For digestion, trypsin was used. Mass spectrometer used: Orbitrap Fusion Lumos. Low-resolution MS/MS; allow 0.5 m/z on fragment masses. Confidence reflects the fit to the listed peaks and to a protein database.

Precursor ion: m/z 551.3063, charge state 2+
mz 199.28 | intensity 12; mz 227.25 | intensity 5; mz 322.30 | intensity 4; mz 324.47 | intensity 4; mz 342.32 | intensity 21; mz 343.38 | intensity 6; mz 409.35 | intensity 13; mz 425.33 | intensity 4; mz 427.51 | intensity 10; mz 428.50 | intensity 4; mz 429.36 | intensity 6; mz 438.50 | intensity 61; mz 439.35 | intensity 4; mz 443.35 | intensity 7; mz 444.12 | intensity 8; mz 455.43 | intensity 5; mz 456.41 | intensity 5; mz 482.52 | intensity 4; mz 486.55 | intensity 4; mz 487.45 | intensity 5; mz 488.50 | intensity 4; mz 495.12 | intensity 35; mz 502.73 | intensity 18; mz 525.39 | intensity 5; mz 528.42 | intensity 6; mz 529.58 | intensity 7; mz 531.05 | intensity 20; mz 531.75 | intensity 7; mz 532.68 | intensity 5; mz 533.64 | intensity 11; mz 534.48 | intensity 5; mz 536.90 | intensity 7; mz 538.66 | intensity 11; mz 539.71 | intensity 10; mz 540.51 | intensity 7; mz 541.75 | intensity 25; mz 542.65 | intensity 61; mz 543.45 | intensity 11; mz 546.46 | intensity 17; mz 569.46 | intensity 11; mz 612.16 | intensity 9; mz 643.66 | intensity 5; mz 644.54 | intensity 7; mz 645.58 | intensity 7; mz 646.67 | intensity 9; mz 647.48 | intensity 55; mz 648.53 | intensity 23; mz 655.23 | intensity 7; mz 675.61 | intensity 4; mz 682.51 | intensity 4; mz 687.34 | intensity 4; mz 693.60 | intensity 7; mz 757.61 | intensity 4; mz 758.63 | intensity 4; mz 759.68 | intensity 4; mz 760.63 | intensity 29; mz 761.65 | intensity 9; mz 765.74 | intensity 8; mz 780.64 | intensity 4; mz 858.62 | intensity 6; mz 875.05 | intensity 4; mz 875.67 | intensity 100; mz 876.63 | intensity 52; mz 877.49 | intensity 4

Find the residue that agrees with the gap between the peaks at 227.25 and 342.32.
Spacing 115.07 -> aspartate (D), residue mass 115.03.

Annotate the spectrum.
[(322.30, "y2 +FR"), (409.35, "y3 +S"), (546.46, "y4 +H"), (647.48, "y5 +T"), (760.63, "y6 +I"), (875.67, "y7 +D"), (438.50, "y7++"), (495.12, "y8++ +I"), (227.25, "b2 +II"), (342.32, "b3 +D"), (455.43, "b4 +I"), (693.60, "b6 +TH"), (780.64, "b7 +S"), (858.62, "y7-NH3"), (675.61, "b6-H2O"), (199.28, "a2"), (542.65, "precursor-H2O++"), (648.53, "y5 M+1"), (761.65, "y6 M+1"), (876.63, "y7 M+1")]

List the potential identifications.
IIDITHSFR (prob. 99%)